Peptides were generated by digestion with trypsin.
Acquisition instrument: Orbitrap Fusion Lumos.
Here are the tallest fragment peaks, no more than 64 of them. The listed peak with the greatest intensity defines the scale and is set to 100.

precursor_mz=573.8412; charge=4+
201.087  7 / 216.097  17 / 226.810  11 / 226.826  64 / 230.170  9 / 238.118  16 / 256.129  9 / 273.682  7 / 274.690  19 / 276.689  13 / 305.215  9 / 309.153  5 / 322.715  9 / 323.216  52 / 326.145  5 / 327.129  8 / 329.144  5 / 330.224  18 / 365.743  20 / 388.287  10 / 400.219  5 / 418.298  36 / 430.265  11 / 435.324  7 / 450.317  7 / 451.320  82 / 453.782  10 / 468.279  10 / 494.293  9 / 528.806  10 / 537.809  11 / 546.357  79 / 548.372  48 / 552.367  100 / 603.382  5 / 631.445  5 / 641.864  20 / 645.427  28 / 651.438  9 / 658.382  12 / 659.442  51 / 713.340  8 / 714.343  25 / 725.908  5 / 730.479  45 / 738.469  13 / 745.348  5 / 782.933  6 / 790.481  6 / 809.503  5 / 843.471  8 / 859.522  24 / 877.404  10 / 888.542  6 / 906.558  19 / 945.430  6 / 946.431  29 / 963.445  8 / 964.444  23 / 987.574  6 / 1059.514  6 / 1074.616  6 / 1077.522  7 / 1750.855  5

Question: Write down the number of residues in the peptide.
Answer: Peptide length = 16 residues.

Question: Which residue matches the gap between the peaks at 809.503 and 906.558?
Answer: A residue mass of 97.053, that of proline (P), matches the observed gap of 97.055.

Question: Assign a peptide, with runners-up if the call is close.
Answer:
#1 (+304.21)-IQIAEQSQLAPASVTK(+304.21) 99%

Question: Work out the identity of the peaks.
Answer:
| m/z | ion |
|---|---|
| 451.320 | y1 |
| 552.367 | y2 |
| 276.689 | y2(2+) |
| 651.438 | y3 |
| 738.469 | y4 |
| 809.503 | y5 |
| 906.558 | y6 |
| 453.782 | y6(2+) |
| 418.298 | b1 |
| 546.357 | b2 |
| 659.442 | b3 |
| 730.479 | b4 |
| 859.522 | b5 |
| 987.574 | b6 |
| 1074.616 | b7 |
| 888.542 | y6-H2O |
| 631.445 | a3 |
| 201.087 | AE internal |
| 216.097 | QS internal |
| 238.118 | PAS-H2O internal |
| 256.129 | PAS internal |
| 329.144 | AEQ internal |
| 400.219 | SQLA internal |
| 305.215 | whole tag |
Probable second peptide in the scan: (+304.21)-YMDYSLPPK(+304.21) (3+), giving y2 548.372, y3 645.427, b3 714.343, b4 877.404, b5 964.444, b6 1077.522